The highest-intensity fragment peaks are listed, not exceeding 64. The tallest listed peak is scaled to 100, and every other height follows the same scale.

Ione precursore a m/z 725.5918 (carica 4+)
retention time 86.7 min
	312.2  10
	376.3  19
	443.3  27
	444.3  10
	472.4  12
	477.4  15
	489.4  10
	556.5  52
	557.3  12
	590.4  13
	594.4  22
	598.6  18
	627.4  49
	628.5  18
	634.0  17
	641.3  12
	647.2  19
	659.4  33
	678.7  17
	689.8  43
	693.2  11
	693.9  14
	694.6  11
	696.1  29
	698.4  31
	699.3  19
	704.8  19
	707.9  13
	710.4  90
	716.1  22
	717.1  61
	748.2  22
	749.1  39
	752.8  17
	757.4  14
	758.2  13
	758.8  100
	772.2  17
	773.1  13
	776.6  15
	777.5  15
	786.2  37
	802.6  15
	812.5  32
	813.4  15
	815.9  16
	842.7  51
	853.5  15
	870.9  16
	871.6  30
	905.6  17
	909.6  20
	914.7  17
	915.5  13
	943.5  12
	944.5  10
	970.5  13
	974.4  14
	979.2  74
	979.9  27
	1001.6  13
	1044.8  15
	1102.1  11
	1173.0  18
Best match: (+229.16)-GGSLDINDGHC(+57.02)GTGLGSEMNAALMHR
How sure: confident, 99%
Mods: a TMT 6/10/11-plex tag on the N-terminus and carbamidomethylation on C11 | Calculated mass: 2898.3374 Da | Mass error: +0.2 ppm | Intensity explained: 47% | Bond coverage: 15 of 25 | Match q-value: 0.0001 | Protein's organism: Homo sapiens | Residues whose order the peaks leave open: G1-D5, N7-D8, G9-H10, G12-T13, G14-L15, G16-S17, H25-R26
Peak assignments:
y2: 312.2
y3: 443.3
y4: 556.5
y5: 627.4
y6: 698.4
y7: 812.5
y8: 943.5
y8²⁺: 472.4
y13²⁺: 693.9
y20³⁺: 710.4
b5: 659.4
b8: 1001.6
b10²⁺: 598.6
b11²⁺: 678.7
b13²⁺: 757.4
b15²⁺: 842.7
b17²⁺: 914.7
b18²⁺: 979.2
b19²⁺: 1044.8
b17-H2O²⁺: 905.6
b14²⁺ or y22³⁺: 786.2
y3 M+1: 444.3
y4 M+1: 557.3
y5 M+1: 628.5
y6 M+1: 699.3
y7 M+1: 813.4

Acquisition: Organism: Homo sapiens. Sample conditions: run type: fraction series; strain: Jurkat; material: cells; health: T-cell acute lymphoblastic leukemia cell line; time: 4 hours; tmt channels: vehicle (DMSO) x3, ALV1 1 µM, ALV2 1 µM; fraction: 11. Peptides were produced with trypsin as the protease. Spectra were recorded on Orbitrap Fusion Lumos using CID fragmentation. Fragment tolerance: 0.5 m/z.